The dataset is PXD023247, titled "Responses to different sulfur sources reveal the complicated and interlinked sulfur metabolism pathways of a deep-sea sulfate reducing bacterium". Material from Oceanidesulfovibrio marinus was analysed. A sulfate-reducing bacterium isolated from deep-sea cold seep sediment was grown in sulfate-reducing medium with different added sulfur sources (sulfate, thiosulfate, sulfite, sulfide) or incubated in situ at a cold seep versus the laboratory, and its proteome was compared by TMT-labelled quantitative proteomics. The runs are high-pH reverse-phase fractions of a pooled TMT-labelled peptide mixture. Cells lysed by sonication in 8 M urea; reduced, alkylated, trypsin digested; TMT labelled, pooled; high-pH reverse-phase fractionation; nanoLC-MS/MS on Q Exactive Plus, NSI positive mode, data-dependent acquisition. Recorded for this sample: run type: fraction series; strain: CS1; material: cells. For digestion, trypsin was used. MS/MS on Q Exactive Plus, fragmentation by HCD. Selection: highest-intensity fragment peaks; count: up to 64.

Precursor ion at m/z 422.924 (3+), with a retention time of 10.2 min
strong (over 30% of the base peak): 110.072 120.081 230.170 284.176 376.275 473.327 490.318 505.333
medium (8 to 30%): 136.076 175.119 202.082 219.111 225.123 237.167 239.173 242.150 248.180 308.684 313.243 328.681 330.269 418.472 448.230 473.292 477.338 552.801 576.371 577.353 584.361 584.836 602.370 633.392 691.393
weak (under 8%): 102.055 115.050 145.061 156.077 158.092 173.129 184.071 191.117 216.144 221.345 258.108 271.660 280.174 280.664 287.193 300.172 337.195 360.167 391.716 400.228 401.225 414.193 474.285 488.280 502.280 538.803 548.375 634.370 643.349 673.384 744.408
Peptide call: K(tmt)FAGGSNK(tmt)
Assignment confidence: moderate
Alternative assignments: (tmt)-KFAGGSNK(tmt), very weak
Localization is not certain.
Protein match: Dissimilatory-type sulfite reductase subunit beta (dsrB, A0A6P1ZKV4)
Organism: Oceanidesulfovibrio marinus
Fragment annotation (top candidate):
y1 +K(tmt)	376.275
y2 +N	490.318
y3 +S	577.353
y4 +G	634.370
y5 +G	691.393
b2 +K(tmt)F	505.333
b3 +A	576.371
b4 +G	633.392
y2-NH3	473.292
y3-NH3^2+	280.664
b3-NH3^2+	280.174
b4-NH3^2+	308.684
b5-NH3	673.384
b5-NH3^2+	337.195
a1	330.269
a2	477.338
a3	548.375
GGS-H2O internal	184.071
GGS internal	202.082
immonium F	120.081
whole tag	230.170